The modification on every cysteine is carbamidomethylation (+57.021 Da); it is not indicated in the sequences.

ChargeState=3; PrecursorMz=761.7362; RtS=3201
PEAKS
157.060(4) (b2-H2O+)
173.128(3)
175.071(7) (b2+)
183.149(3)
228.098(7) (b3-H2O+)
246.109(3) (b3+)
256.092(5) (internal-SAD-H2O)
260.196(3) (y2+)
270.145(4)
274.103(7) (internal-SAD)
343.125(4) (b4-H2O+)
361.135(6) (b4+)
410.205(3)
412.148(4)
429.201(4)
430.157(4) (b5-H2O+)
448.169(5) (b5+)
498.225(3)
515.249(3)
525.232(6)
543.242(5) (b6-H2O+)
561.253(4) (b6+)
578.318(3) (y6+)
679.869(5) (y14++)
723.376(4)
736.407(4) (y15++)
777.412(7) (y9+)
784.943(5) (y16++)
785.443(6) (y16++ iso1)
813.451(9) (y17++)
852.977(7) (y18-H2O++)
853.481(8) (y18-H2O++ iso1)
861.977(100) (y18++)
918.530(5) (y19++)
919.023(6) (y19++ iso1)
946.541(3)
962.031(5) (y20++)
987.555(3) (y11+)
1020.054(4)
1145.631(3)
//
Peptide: SSADSLPGPISRQPLGAASGSSLK - 0.99
PTMs: none
Calculated mass: 2282.1866 Da
Backbone bonds with an ion: 13 of 23
Protein's organism: Mus musculus
Precursor neutral mass: 2282.187 Da
Residues the ladder does not order: S11-Q13, P14-L15, G16-A18, S19-S22, L23-K24

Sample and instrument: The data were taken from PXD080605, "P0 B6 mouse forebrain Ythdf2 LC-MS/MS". The sample was prepared from Mus musculus. Sample conditions: strain: C57BL/6; material: forebrain; time: postnatal day 0; genotype: wild type; treatment: Ythdf2 antibody pull-down; extract: co-immunoprecipitation, in-gel digest. The sample was digested using trypsin. Instrument and fragmentation method: Q Exactive Plus, HCD.